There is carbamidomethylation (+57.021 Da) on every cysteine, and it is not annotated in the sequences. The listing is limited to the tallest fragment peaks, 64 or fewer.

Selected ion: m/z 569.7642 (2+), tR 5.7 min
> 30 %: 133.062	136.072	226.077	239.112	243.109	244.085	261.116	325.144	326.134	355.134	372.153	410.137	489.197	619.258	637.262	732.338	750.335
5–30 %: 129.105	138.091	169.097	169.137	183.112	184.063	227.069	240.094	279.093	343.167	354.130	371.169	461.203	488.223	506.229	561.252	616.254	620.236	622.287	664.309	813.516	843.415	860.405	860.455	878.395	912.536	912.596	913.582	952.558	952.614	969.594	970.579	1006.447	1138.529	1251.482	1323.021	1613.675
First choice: QVDYMIQQN [0.99]
Modifications: none | Molecular formula: C48H75N13O17S | Calculated mass: 1137.5125 Da | Error: +1.2 ppm | Matched intensity: 50% | Bond coverage: 6 of 8 | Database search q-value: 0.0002 | Termini: one end was not made by the enzyme | Order taken from the database: Q1-D3
Peak annotations:
  133.062 y1
  261.116 y2
  343.167 b3
  506.229 b4
  637.262 b5
  750.335 b6
  878.395 b7
  1006.447 b8
  372.153 y3-NH3
  325.144 b3-H2O
  326.134 b3-NH3
  488.223 b4-H2O
  489.197 b4-NH3
  619.258 b5-H2O
  620.236 b5-NH3
  732.338 b6-H2O
  860.405 b7-H2O
  561.252 precursor-NH3^2+
  279.093 int(DY)
  410.137 int(DYM)
  136.072 Imm-Y

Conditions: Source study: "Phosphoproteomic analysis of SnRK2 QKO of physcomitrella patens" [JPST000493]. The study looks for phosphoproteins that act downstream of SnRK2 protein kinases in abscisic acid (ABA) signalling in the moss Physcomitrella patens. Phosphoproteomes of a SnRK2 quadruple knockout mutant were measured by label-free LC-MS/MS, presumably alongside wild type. The sample: organism: Physcomitrella patens. Protease for the digest: trypsin. Acquisition instrument: TripleTOF 5600.